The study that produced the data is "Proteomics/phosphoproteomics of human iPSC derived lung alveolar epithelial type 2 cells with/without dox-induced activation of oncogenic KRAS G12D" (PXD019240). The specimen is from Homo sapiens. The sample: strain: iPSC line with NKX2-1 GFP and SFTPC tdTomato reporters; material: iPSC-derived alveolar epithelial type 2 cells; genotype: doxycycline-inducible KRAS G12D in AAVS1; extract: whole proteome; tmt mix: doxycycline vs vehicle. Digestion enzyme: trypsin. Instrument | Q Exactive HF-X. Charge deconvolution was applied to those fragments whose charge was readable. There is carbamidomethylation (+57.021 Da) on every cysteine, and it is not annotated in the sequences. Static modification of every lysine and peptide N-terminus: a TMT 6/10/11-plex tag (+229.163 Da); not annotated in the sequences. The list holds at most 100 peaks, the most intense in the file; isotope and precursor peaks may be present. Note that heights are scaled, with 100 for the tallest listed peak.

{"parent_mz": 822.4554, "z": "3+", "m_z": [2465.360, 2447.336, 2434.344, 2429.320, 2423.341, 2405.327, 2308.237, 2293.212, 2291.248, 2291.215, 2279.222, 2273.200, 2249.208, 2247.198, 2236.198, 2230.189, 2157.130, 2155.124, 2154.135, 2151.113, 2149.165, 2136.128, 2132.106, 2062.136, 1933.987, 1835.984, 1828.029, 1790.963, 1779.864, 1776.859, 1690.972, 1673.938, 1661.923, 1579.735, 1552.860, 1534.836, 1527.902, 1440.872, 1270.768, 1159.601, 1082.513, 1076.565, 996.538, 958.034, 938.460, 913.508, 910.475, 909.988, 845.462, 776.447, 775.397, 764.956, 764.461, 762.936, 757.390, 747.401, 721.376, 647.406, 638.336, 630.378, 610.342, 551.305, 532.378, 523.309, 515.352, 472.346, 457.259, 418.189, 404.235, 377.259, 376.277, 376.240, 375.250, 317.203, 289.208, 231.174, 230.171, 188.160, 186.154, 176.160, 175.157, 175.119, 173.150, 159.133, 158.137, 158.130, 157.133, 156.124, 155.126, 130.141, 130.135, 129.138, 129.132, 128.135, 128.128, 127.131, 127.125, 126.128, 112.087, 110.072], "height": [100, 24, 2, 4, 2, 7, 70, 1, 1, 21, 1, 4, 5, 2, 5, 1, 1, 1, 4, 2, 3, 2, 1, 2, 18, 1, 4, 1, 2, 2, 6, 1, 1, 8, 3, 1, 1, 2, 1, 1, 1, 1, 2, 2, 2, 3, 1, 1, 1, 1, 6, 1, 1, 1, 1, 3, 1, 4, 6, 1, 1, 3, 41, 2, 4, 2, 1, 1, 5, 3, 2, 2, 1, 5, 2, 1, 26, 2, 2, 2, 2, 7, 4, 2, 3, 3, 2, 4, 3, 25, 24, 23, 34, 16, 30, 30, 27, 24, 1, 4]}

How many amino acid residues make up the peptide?
Residues: 15.

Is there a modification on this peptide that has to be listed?
None.

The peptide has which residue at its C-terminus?
Arginine, R.

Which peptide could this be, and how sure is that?
SSFSHYSGLKHEDKR
Estimated probability: 0.99

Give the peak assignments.
110.07	imm. H
112.09	imm. R-NH3
126.13	reporter ion
127.13	reporter ion
127.13	reporter ion
128.13	reporter ion
128.14	reporter ion
129.13	reporter ion
129.14	reporter ion
130.14	reporter ion
130.14	reporter ion
175.12	y1
230.17	whole tag
231.17	whole tag M+1
289.21	a1
317.20	b1
376.24	a2
404.24	b2
457.26	y5^2
515.35	y2-NH3
523.31	a3
532.38	y2
551.31	b3
610.34	a4
630.38	y3-NH3
638.34	b4
647.41	y3
747.40	a5
757.39	b5-H2O
764.46	y9^2
764.96	y9^2 M+1
775.40	b5
776.45	y4
845.46	b11^2
909.99	b12^2
913.51	y5
938.46	b6
958.03	y12^2
1082.51	b8
1270.77	y6
1440.87	y8
1527.90	y9
1534.84	b10-H2O
1552.86	b10
1673.94	y10-NH3
1690.97	y10
1828.03	y11
1933.99	b13
2062.14	y13
2149.17	y14
2291.25	b14
2465.36	precursor

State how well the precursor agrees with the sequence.
The mass error is +0.5 ppm, as the calculated m/z is 822.4550.

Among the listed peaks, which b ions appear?
b1, b2, b3, b4, b5, b6, b8, b10, b11, b12, b13 and b14.